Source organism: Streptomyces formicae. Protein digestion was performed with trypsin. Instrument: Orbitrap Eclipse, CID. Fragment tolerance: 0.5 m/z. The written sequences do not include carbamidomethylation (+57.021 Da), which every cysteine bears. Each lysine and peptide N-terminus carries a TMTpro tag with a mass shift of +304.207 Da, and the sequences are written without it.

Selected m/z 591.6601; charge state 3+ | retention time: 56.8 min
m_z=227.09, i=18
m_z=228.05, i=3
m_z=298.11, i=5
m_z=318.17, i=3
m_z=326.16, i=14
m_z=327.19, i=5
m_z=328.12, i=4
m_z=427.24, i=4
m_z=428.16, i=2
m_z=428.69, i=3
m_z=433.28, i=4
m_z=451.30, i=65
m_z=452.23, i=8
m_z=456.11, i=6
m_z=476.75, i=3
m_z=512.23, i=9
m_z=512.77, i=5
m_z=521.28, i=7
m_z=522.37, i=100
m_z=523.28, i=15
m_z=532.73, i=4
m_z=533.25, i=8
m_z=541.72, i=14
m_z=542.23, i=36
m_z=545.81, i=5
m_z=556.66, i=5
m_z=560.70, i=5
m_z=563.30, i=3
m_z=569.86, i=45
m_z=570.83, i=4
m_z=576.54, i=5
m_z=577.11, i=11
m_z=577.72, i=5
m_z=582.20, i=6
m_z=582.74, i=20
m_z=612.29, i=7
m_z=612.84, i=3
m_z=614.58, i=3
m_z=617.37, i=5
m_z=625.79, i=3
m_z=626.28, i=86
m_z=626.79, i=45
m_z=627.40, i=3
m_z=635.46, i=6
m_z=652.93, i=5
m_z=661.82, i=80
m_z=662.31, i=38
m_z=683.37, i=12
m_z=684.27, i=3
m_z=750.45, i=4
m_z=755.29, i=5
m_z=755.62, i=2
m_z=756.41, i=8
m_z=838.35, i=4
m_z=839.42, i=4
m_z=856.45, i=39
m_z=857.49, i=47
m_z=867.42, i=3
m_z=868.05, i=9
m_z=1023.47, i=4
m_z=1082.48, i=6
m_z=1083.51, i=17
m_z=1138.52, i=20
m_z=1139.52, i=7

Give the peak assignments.
451.30: y1 +K; 522.37: y2 +A; 635.46: y3 +I; 750.45: y4 +D; 545.81: y8^2; 683.37: b3 +QYS; 476.75: b6^2 +PDG; 1023.47: b7 +A; 512.23: b7^2; 1138.52: b8 +D; 569.86: b8^2; 626.28: b9^2 +I; 661.82: b10^2 +A; 452.23: y1 isotope; 523.28: y2 isotope; 684.27: b3 isotope; 1139.52: b8 isotope

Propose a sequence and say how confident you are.
QYSPDGADIAK
How sure: high
Next best: nothing close

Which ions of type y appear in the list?
y1, y2, y3, y4 and y8.

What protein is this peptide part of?
Cytochrome bc1 complex cytochrome c subunit (KY5_2135c, A0A291Q6P0), residues 136 to 146.

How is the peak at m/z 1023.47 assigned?
That peak, m/z 1023.47, is b7: the first 7 residues (QYSPDGA), charge 1+.

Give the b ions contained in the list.
b3, b6, b7, b8, b9 and b10.